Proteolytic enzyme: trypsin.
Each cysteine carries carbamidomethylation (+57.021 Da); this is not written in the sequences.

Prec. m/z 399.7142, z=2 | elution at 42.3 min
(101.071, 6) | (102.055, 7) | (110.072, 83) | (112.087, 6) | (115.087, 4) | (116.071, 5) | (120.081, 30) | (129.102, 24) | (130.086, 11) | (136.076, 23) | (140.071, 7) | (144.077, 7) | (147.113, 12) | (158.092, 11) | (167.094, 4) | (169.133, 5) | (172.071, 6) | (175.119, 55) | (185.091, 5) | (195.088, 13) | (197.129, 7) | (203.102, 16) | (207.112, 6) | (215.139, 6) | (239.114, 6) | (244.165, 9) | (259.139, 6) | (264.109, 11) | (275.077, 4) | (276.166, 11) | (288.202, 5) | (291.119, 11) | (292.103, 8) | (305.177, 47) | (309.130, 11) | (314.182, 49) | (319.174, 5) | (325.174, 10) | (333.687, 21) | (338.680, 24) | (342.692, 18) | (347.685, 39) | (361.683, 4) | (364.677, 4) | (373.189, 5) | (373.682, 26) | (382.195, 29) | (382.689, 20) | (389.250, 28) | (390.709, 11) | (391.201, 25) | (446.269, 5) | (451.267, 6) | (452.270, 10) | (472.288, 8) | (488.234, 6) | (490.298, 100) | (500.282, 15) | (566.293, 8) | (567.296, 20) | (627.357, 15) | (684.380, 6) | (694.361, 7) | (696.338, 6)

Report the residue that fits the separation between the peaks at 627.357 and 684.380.
The gap comes to 57.023. The residue that fits is glycine (G), residue mass 57.021.

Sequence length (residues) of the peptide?
7 amino acid residues.

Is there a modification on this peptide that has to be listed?
No, none.

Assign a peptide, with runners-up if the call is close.
NGHTLTR
Est. probability: 0.99

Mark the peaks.
110.07 (imm(H)), 112.09 (imm(R-NH3)), 144.08 (a2+), 158.09 (y1-NH3+), 167.09 (int(GH-CO)), 172.07 (b2+), 175.12 (y1+), 195.09 (int(GH)), 197.13 (int(TL-H2O)), 215.14 (int(TL)), 239.11 (int(HT)), 259.14 (y2-NH3+), 276.17 (y2+), 291.12 (b3-H2O+), 292.10 (b3-NH3+), 305.18 (y5-H2O++), 309.13 (b3+), 314.18 (y5++), 333.69 (y6-H2O++), 342.69 (y6++), 389.25 (y3+), 390.71 (parent-H2O++), 391.20 (parent-NH3++), 472.29 (y4-H2O+), 490.30 (y4+), 627.36 (y5+), 684.38 (y6+)

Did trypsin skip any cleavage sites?
Zero missed sites.